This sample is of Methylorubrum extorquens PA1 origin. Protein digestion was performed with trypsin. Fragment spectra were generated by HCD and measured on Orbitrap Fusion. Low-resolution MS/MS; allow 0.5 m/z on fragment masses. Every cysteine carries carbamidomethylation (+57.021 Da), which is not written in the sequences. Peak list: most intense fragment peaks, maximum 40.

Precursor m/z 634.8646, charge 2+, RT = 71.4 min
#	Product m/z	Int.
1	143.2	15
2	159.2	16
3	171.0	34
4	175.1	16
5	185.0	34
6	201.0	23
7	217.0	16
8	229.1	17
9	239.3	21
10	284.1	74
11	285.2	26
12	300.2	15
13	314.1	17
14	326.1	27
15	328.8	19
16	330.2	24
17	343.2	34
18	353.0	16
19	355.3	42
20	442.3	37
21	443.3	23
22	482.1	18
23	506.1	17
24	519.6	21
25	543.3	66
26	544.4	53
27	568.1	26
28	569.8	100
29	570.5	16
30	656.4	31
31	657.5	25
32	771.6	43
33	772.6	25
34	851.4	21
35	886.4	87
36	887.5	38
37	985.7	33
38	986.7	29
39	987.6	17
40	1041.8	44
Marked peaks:
- 175.1: y1+ +R
- 343.2: y3+ +PA
- 442.3: y4+ +V
- 543.3: y5+ +T
- 656.4: y6+ +L
- 328.8: y6++
- 771.6: y7+ +D
- 886.4: y8+ +D
- 985.7: y9+ +V
- 171.0: b2+ +LG
- 284.1: b3+ +L
- 229.1: y2-NH3+
- 326.1: y3-NH3+
- 143.2: a2+
- 355.3: a4+
- 772.6: y7+ isotope
- 887.5: y8+ isotope
Possible sequences:
* LGLVDDLTVPAR: 0.99
PTMs: none; Formula: C56H97N15O18; Calculated mass: 1267.7136 Da; Explained intensity: 51%; Cleavages seen: 9 of 11; Organism: Methylorubrum extorquens; Measured neutral mass: 1267.715 Da